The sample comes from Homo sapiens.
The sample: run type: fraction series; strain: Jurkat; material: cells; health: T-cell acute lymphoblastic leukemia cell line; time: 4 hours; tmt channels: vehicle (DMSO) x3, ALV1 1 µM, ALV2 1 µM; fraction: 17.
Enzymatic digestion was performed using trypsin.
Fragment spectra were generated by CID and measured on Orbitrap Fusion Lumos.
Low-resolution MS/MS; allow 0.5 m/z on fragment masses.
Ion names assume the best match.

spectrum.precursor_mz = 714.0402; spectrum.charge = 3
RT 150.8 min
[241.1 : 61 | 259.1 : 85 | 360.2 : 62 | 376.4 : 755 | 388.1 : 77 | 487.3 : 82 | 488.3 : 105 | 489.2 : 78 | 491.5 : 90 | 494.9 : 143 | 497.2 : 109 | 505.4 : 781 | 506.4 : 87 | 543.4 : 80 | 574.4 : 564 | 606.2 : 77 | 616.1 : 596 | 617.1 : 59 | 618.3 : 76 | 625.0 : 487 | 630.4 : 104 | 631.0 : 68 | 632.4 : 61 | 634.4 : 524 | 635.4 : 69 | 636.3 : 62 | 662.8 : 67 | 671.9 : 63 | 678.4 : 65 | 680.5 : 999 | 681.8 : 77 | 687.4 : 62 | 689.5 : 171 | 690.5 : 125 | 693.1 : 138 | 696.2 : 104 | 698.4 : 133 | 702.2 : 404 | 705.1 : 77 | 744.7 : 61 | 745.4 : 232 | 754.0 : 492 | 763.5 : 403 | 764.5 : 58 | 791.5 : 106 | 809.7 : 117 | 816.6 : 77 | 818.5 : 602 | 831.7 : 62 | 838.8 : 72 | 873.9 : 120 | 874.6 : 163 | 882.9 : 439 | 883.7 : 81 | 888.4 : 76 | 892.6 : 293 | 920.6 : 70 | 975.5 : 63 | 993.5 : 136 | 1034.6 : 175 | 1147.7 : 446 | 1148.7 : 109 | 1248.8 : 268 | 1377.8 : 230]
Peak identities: 376.4 (y1), 487.3 (y2-H2O), 488.3 (y2-NH3), 497.2 (y6++), 505.4 (y2), 506.4 (y2 isotope), 543.4 (b3), 574.4 (b8++), 616.1 (b9-H2O++), 625.0 (b9++), 634.4 (y3), 635.4 (y3 isotope), 680.5 (b10-H2O++), 689.5 (b10++), 754.0 (b11++), 763.5 (y4), 764.5 (y4 isotope), 791.5 (b5), 809.7 (b12-H2O++), 818.5 (b12++), 882.9 (b13++), 892.6 (y5), 920.6 (b6), 975.5 (y6-H2O), 993.5 (y6), 1034.6 (b7), 1147.7 (b8), 1148.7 (b8 isotope), 1248.8 (b9), 1377.8 (b10)
Plausible peptides:
* (tmt)-IAEFTT(fo)NLTEEEEK(tmt): favoured, 75%
* (tmt)-IAEFT(fo)TNLTEEEEK(tmt): outside chance, 15%
Protein: Myosin-9 (MYH9, P35579)
Residues: 1001-1014
Taxon: Homo sapiens
Measured neutral mass: 2139.099 Da